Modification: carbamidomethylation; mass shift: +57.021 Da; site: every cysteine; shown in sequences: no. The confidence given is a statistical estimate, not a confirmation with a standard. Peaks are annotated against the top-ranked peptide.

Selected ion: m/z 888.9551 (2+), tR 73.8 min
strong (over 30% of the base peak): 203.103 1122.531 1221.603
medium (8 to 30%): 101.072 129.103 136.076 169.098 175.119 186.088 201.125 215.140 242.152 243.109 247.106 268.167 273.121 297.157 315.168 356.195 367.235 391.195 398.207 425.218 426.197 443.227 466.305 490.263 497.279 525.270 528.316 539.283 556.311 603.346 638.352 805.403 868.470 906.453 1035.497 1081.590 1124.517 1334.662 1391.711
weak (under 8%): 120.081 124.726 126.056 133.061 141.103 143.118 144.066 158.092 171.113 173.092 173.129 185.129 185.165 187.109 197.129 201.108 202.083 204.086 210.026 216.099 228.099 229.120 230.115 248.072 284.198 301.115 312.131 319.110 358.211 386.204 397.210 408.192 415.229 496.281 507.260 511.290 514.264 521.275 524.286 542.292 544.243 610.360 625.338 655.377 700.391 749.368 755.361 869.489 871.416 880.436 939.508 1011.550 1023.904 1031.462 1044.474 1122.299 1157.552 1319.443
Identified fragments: y10+ (1122.531), y11+ (1221.603), y13+ (1391.711), y1+ (175.119), y8+ (906.453), y5+ (603.346), b5-NH3+ (426.197), y9+ (1035.497), b5+ (443.227), b2+ (201.125), y3+ (391.195), internal VS-H2O (169.098), internal NAGL (356.195), b7-NH3+ (638.352), b6-NH3+ (539.283), b6+ (556.311), b3+ (315.168), a6+ (528.316), internal NA (186.088), y2-NH3+ (273.121), b5-H2O+ (425.218), internal AGL (242.152), b3-H2O+ (297.157), y4+ (490.263), internal NAG (243.109), y7+ (805.403), a2+ (173.129), b4+ (386.204), a5+ (415.229), internal GL-CO (143.118), internal SN (202.083), internal GL (171.113), a4+ (358.211), internal DI (229.120), y1-NH3+ (158.092), internal VS (187.109), parent-NH3++ (880.436), b7+ (655.377)
Rank 1: LSNAGLVSETSDIVTDR
Match probability: 99%
Next best: none close
PTMs: none | Matched intensity: 57% | Measured neutral mass: 1775.896 Da | Order not fixed by the main ion series: L1-S2, S11-D12, T15-D16

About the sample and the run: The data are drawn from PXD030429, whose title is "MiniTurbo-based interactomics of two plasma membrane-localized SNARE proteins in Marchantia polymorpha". Sample organism: Marchantia polymorpha. Streptavidin or Myc-Trap pulldown, on-bead trypsin digestion, stage-tip desalting; nanoLC C18 (EASY-nLC) coupled to Q Exactive (Plus), DDA Top10/Top15 HCD. The peptides result from digestion with trypsin. Spectra were recorded on Q Exactive using HCD fragmentation.